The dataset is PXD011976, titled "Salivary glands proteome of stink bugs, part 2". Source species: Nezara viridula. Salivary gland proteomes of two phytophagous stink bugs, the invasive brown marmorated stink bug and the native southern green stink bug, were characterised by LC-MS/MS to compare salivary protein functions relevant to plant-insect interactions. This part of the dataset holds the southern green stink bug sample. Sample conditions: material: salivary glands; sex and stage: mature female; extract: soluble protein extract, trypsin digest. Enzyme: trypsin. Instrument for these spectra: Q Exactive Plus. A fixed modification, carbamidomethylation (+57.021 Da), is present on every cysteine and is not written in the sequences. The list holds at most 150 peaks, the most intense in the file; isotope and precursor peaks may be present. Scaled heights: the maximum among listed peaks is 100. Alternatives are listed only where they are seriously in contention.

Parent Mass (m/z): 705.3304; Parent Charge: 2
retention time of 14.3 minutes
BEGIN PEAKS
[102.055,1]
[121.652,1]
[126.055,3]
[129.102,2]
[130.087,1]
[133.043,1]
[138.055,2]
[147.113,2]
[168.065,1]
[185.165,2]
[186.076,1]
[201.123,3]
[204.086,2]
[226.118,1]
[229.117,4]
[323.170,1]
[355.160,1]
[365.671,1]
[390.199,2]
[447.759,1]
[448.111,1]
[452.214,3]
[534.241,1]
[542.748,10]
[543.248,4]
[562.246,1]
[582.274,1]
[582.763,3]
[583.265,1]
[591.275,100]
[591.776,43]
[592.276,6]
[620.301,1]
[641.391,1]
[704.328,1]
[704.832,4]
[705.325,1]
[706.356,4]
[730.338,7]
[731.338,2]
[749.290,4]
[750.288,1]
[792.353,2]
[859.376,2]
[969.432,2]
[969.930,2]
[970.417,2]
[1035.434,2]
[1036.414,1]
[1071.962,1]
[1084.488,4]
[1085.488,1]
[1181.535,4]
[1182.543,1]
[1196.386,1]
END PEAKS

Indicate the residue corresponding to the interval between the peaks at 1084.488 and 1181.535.
The spacing of 97.047 matches proline (P), whose residue mass is 97.053.

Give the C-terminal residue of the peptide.
Lysine (K)

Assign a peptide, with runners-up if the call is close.
- VEPPQEPAGDNEK, 99%

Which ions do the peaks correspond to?
147.113 = y1; 390.199 = y3; 562.246 = y5; 730.338 = y7; 365.671 = y7++; 859.376 = y8; 1084.488 = y10; 542.748 = y10++; 1181.535 = y11; 591.275 = y11++; 229.117 = b2; 129.102 = y1-H2O; 130.087 = y1-NH3; 969.432 = y9-H2O; 970.417 = y9-NH3; 582.274 = y11-H2O++; 582.763 = y11-NH3++; 201.123 = a2; 705.325 = prec++; 226.118 = int(PQ); 323.170 = int(PPQ); 355.160 = int(PQE); 452.214 = int(EPPQ); 620.301 = int(PPQEPA); 102.055 = immonium E; 543.248 = y10++ iso1; 583.265 = y11-NH3++ iso1; 591.776 = y11++ iso1; 592.276 = y11++ iso2; 731.338 = y7 iso1; 1085.488 = y10 iso1; 1182.543 = y11 iso1

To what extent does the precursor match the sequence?
Error -0.6 ppm vs. calculated m/z 705.3308.

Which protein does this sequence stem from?
Uncharacterized protein (NEZAVI_LOCUS7982, A0A9P0MPU9), residues 773 to 785.

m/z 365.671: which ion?
At m/z 365.671 the ion is y7++, which denotes the last 7 residues (PAGDNEK), charge 2+.

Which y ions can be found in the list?
y1, y3, y5, y7, y8, y10 and y11.